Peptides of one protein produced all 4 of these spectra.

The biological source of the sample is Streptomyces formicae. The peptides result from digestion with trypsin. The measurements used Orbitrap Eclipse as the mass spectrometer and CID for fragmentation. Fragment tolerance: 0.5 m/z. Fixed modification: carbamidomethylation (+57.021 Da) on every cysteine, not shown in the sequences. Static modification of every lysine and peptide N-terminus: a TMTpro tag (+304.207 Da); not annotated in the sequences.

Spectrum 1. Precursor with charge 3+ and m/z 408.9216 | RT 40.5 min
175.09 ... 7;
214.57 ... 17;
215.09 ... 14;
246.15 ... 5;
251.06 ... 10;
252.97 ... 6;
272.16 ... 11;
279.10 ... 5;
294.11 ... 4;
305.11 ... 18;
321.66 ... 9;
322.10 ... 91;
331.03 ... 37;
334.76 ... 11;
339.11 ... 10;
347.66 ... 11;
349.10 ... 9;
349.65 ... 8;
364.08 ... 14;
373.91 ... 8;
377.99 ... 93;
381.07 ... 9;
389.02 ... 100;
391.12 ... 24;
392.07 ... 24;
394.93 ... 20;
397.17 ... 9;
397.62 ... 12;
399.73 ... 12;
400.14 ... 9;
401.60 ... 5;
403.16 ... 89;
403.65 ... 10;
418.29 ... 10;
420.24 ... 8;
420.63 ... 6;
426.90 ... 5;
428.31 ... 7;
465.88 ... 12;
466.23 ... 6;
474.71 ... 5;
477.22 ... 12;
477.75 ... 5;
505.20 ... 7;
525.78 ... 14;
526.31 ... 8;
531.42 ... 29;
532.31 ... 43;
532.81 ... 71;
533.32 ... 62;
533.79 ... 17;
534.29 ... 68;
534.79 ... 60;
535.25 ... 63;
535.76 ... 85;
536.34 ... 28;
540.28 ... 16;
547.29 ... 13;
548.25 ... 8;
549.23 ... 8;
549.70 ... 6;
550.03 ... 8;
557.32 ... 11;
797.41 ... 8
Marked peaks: 175.09 -> y1 +R, 272.16 -> y2 +P, 428.31 -> y3 +R, 557.32 -> y4 +E, 279.10 -> y4++, 347.66 -> y5++ +H, 418.29 -> b1 +L, 531.42 -> b2 +L, 334.76 -> b3++ +H, 797.41 -> b4 +E, 399.73 -> b4++, 477.22 -> b5++ +R, 525.78 -> b6++ +P, 403.16 -> prec-H2O+++
Peptide call: LLHERPR
Confidence: 0.99

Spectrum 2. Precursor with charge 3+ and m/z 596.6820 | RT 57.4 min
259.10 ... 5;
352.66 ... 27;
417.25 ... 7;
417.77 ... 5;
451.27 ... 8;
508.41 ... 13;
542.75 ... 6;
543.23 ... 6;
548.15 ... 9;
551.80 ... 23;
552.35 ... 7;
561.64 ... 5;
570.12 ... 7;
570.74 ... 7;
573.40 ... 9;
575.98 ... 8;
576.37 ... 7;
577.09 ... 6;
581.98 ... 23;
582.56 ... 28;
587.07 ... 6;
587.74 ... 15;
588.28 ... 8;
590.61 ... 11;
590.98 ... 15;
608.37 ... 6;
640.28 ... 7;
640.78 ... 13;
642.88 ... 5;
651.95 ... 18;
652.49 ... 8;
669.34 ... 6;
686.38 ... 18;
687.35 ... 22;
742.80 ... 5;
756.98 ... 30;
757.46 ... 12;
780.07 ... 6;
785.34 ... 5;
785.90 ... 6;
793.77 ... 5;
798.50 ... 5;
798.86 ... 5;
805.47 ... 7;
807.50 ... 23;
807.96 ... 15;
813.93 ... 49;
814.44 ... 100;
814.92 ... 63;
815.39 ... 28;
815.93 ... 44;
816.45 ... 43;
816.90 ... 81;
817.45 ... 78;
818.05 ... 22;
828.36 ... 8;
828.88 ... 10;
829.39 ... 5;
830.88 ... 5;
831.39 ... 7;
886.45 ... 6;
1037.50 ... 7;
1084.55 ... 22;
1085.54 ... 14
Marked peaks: 573.40 -> y5, 686.38 -> y6 +L, 886.45 -> y8 +AE, 1084.55 -> y10 +PT, 548.15 -> b3 +GSV, 352.66 -> b4++ +R, 551.80 -> b8++, 608.37 -> b9++ +L, 651.95 -> b10++ +S, 756.98 -> b12++ +PL, 807.50 -> b13++ +T, 259.10 -> y2-NH3, 669.34 -> y6-NH3, 687.35 -> b4-NH3, 590.98 -> prec-H2O+++, 1085.54 -> y10 isotope
Peptide call: GSVRPTAELSPLTR
Confidence: 0.99

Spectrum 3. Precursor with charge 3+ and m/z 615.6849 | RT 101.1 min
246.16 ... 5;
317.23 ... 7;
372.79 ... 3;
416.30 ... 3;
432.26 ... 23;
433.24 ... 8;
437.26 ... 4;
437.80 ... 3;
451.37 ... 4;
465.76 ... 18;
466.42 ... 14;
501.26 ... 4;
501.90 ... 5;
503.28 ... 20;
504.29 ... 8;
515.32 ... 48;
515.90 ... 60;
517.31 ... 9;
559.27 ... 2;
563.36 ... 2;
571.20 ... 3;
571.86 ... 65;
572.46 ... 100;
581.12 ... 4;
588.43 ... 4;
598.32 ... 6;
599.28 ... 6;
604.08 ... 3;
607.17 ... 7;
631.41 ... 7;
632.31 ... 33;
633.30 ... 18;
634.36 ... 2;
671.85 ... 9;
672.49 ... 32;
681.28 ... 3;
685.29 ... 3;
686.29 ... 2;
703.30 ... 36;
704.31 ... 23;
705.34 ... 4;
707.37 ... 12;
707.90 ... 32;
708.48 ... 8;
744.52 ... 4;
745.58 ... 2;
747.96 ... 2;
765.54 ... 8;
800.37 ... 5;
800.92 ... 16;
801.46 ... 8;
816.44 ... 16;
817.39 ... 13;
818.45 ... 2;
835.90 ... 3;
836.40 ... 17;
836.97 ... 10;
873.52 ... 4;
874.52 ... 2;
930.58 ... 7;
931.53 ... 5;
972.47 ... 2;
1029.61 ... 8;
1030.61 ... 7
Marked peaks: 246.16 -> y2 +AR, 317.23 -> y3 +A, 432.26 -> y4 +D, 503.28 -> y5 +A, 632.31 -> y6 +E, 703.30 -> y7 +A, 816.44 -> y8 +L, 972.47 -> y10 +GV, 631.41 -> b4, 744.52 -> b5 +L, 873.52 -> b6 +E, 930.58 -> b7 +G, 465.76 -> b7++, 1029.61 -> b8 +V, 515.32 -> b8++, 571.86 -> b9++ +L, 671.85 -> b11++ +AE, 707.90 -> b12++ +A, 800.92 -> b14++ +DA, 836.40 -> b15++ +A, 685.29 -> y7-H2O, 433.24 -> y4 isotope, 504.29 -> y5 isotope, 633.30 -> y6 isotope, 874.52 -> b6 isotope, 931.53 -> b7 isotope
Peptide call: GLGVLEGVLAEADAAR
Confidence: 0.99

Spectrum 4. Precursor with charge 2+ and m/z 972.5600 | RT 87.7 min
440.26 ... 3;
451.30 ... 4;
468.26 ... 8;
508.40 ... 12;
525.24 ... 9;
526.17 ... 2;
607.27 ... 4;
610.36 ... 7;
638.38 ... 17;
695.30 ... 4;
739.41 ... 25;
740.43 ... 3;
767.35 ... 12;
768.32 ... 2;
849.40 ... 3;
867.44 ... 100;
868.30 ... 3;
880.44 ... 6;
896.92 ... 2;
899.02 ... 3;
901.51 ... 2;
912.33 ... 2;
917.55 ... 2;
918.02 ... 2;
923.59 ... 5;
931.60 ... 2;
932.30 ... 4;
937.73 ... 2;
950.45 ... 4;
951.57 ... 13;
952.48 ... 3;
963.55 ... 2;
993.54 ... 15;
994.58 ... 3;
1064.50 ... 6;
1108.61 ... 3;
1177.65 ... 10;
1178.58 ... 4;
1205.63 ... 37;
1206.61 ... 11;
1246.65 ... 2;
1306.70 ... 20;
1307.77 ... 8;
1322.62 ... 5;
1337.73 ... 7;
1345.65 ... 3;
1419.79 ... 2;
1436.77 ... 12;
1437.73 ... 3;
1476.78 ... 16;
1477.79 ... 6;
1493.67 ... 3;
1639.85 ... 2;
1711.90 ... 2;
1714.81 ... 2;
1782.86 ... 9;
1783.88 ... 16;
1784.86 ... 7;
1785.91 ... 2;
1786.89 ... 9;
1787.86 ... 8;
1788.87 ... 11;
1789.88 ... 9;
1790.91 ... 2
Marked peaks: 451.30 -> y1 +K, 508.40 -> y2 +G, 607.27 -> y3 +V, 767.35 -> y4 +C, 880.44 -> y5 +L, 993.54 -> y6 +L, 1108.61 -> y7 +D, 1205.63 -> y8 +P, 1306.70 -> y9 +T, 1476.78 -> y11 +GI, 468.26 -> b1 +Y, 525.24 -> b2 +G, 638.38 -> b3 +I, 739.41 -> b4 +T, 951.57 -> b6 +PD, 1064.50 -> b7 +L, 1177.65 -> b8 +L, 1337.73 -> b9 +C, 1436.77 -> b10 +V, 1493.67 -> b11 +G, 440.26 -> a1, 610.36 -> a3, 923.59 -> a6, 526.17 -> b2 isotope, 740.43 -> b4 isotope, 768.32 -> y4 isotope, 952.48 -> b6 isotope, 994.58 -> y6 isotope, 1178.58 -> b8 isotope, 1206.61 -> y8 isotope, 1307.77 -> y9 isotope, 1437.73 -> b10 isotope, 1477.79 -> y11 isotope
Peptide call: YGITPDLLCVGK
Confidence: 0.99

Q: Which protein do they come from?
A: Acetylornithine aminotransferase (KY5_0298c, A0A291Q1E7).

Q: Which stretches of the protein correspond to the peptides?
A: YGITPDLLCVGK (245-256), GLGVLEGVLAEADAAR (397-412), GSVRPTAELSPLTR (413-426), LLHERPR (440-446).

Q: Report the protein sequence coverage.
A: 49 of 560 residues, which is 9%.